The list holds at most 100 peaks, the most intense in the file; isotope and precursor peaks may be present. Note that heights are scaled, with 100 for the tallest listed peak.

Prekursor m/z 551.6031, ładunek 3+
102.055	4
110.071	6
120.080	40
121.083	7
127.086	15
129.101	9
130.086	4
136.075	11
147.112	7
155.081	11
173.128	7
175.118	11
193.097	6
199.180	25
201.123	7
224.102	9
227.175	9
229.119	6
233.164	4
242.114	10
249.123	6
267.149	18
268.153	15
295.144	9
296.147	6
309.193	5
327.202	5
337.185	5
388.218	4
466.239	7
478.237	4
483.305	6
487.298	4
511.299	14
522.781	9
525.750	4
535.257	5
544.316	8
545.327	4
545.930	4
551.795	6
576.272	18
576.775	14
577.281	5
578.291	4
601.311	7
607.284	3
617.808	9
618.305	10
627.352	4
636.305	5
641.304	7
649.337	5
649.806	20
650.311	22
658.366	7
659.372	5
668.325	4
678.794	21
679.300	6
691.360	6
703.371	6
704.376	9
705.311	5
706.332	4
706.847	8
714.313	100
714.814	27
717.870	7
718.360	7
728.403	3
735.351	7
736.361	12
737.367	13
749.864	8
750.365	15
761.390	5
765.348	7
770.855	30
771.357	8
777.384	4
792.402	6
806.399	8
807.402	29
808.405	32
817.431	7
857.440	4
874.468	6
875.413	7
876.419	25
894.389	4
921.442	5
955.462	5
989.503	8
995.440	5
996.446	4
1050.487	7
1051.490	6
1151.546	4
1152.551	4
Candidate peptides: {"GPSLFTEETM[+15.9949]GPSKR": 0.99}
Modified residues: oxidation on M10
Elemental formula: C70H113N19O25S
Calculated monoisotopic mass: 1651.7876 Da
Precursor mass error: -0.1 ppm
Protein: Rhoptry protein ROP9 (ROP9, S8F3X8)
Precursor neutral mass: 1651.787 Da
Assignments:
102.055  Imm-E
120.080  Imm-F
121.083  Imm-F isotope
127.086  a2
155.081  b2
175.118  y1
224.102  b3-H2O
242.114  b3
337.185  b4-H2O
487.298  y4
525.750  y9++
544.316  y5
545.930  precursor-NH3+++
576.272  y10++
576.775  y10++ isotope
577.281  y10++ 2nd isotope
617.808  y11-CH4SO++
618.305  y11-CH4SO++ isotope
649.806  y11++
650.311  y11++ isotope
691.360  y6
717.870  y13-CH4SO++
728.403  y7-CH4SO
749.864  y13++
792.402  y7
921.442  y8
1050.487  y9
1051.490  y9 isotope
1151.546  y10
1152.551  y10 isotope

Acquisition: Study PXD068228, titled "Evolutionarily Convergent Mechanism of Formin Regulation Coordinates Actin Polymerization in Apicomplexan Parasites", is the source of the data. Derived from Toxoplasma gondii ME49. The sample: strain: ME49; extract: in-gel tryptic digest. Digest: trypsin. The spectra were recorded on Orbitrap Eclipse.